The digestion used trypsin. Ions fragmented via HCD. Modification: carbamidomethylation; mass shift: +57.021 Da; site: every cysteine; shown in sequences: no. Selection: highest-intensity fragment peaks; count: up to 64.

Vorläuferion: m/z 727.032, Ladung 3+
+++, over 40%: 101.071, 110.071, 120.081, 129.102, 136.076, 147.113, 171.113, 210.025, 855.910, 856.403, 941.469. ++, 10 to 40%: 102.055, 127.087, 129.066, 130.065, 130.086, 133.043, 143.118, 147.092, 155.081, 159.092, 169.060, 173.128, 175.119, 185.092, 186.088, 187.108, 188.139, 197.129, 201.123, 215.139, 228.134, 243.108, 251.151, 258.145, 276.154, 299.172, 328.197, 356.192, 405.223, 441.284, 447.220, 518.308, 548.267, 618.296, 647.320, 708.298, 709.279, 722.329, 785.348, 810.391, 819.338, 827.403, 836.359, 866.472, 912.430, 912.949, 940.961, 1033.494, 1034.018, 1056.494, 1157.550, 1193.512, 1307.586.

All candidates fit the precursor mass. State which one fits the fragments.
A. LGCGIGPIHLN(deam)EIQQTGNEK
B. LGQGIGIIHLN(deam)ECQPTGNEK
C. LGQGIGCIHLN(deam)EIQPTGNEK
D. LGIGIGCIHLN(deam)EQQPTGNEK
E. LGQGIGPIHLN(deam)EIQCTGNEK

Answer: E

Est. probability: 0.98
Fragment matches:
* 129.102 = y1-H2O+
* 101.071 = immonium Q
* 110.071 = immonium H
* 171.113 = b2+
* 941.469 = y17++ 13C
* 147.113 = y1+
* 855.910 = y15++
* 940.961 = y17++
* 102.055 = immonium E
* 143.118 = a2+
* 1193.512 = y10+
* 722.329 = y12++
* 356.192 = b4+
* 130.086 = y1-NH3+
* 299.172 = b3+
* 243.108 = internal GQG
* 133.043 = immonium C(cam)
* 276.154 = y2+
* 258.145 = y2-H2O+
* 836.359 = y7+
* 405.223 = internal GPIH
* 1033.494 = y19++
* 228.134 = internal GIG
* 548.267 = y5+
* 328.197 = a4+
* 708.298 = y6+
* 827.403 = y14++
* 447.220 = y4+
* 819.338 = y7-NH3+